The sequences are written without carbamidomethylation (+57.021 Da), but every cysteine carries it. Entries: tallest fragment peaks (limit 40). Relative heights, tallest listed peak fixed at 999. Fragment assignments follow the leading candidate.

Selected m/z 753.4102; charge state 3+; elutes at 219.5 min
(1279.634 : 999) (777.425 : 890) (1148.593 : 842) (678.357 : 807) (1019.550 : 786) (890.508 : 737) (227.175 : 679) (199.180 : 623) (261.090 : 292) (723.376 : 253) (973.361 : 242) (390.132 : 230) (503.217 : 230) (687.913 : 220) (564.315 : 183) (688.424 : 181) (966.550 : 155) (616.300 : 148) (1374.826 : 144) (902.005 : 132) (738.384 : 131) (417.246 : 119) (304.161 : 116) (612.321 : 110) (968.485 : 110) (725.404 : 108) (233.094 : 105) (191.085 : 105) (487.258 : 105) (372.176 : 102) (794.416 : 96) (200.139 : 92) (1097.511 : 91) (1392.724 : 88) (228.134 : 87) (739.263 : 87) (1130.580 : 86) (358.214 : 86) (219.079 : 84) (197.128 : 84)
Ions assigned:
y2	304.16
y3	417.25
y4	564.32
y5	678.36
y6	777.43
y7	890.51
y8	1019.55
y9	1148.59
y10	1279.63
y11	1392.72
y9-H2O	1130.58
LL-CO internal	199.18
LL internal	227.18
ME-CO internal	233.09
ME internal	261.09
LLM internal	358.21
EEL internal	372.18
MEE internal	390.13
LLME internal	487.26
LMEE internal	503.22
Best hit: PTVQ[Deamidated]IGRLLMEELVNFIER [low]; else PTVQIGRLLMEELVNFIER selected as M+1 [very low]; else PTVQIGR[Deamidated]LLMEELVNFIER [very low]
Protein: Integrator complex subunit 9 (INTS9, Q9NV88)
Residues: 128-146

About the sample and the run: The sample under study is from Homo sapiens. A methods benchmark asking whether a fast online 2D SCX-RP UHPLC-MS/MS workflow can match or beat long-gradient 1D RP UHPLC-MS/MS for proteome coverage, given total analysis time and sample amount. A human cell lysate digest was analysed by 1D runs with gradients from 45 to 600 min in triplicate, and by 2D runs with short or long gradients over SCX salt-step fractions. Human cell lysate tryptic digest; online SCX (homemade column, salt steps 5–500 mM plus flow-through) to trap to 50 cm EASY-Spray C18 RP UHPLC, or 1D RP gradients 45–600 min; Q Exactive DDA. Sample conditions: material: cell lysate tryptic digest; method: 1D RP UHPLC-MS/MS, 240 min gradient. Peptide fragmentation: HCD.